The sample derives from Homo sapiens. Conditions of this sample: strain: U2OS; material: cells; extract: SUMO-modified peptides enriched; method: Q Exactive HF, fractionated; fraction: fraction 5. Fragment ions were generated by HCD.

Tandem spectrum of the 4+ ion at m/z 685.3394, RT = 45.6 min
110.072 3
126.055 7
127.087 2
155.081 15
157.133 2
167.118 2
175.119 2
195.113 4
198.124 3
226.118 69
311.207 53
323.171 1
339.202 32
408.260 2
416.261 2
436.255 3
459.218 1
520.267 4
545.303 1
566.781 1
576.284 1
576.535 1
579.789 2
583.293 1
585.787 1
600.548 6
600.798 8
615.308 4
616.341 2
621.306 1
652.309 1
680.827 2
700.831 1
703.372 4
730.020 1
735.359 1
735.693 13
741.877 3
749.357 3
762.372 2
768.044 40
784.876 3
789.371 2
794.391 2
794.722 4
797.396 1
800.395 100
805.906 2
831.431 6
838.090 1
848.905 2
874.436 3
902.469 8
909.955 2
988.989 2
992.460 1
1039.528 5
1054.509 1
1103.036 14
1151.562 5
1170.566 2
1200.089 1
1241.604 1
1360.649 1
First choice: PGAIPPPMSAAHQLQAMHAQSAELQR with an M+1 precursor
How sure: 90%
Formula: C117H189N37O35S2
Calculated mass: 2736.3588 Da
Explained intensity: 87%
Bonds covered: 21 of 25
Species: Homo sapiens
Measured neutral mass: 2737.328 Da (M+1 peak)
Order not fixed by the main ion series: P1-G2, S9-A10, L14-Q15, L24-Q25
Explained peaks: 800.395 y22³⁺ | 226.118 b3 | 311.207 a4 | 768.044 y21³⁺ | 339.202 b4 | 155.081 b2 | 1103.036 y20²⁺ | 735.693 y20³⁺ | 902.469 y8 | 831.431 y7 | 1151.562 y21²⁺ | 1039.528 y9 | 703.372 y6 | 520.267 y9²⁺ | 195.113 PP internal | 110.072 imm(H) | 436.255 b5 | 874.436 y15²⁺ | 741.877 y13²⁺ | 198.124 a3 | 175.119 y1 | 416.261 y3 | 167.118 PP-CO internal | 988.989 y18²⁺ | 408.260 a5 | 805.906 y14²⁺ | 909.955 y16²⁺ | 127.087 a2 | 616.341 y5 | 1170.566 y10 | 1200.089 y22²⁺ | 1241.604 y11 | 583.293 y15³⁺ | 797.396 y14-NH3²⁺ | 621.306 y11²⁺ | 1054.509 y19²⁺ | 838.090 y23³⁺ | 585.787 y10²⁺ | 545.303 y4